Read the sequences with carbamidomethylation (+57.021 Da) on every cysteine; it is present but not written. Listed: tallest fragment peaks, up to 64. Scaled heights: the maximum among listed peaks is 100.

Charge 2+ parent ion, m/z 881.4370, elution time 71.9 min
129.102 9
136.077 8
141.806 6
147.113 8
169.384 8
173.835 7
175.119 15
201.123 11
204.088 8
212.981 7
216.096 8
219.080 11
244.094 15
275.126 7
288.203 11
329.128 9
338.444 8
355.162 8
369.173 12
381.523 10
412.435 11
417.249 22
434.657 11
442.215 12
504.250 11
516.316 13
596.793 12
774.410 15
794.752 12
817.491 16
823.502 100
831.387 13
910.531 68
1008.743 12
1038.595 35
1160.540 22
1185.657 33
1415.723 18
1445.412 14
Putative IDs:
1. MSQDDFQSPPIVELR (0.99)
Molecular formula: C76H120N20O26S; Mass error: +10.8 ppm; Explained intensity: 56%; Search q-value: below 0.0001; Protein: Engulfment and cell motility protein 2 (Elmo2, Q8BHL5); Location: 528-542; Observed mass: 1760.859 Da; Residues whose order the peaks leave open: M1-S2, P9-I11
Interpreted peaks: 823.50 = y7, 910.53 = y8, 1038.60 = y9, 1185.66 = y10, 417.25 = y3, 1415.72 = y12, 175.12 = y1, 244.09 = int(QD), 516.32 = y4, 219.08 = b2, 288.20 = y2, 329.13 = b3-18, 216.10 = int(SQ)

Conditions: Species: Mus musculus. The protein sample was treated with trypsin for digestion. The peptide ions were fragmented by HCD; the mass spectrometer was Q Exactive.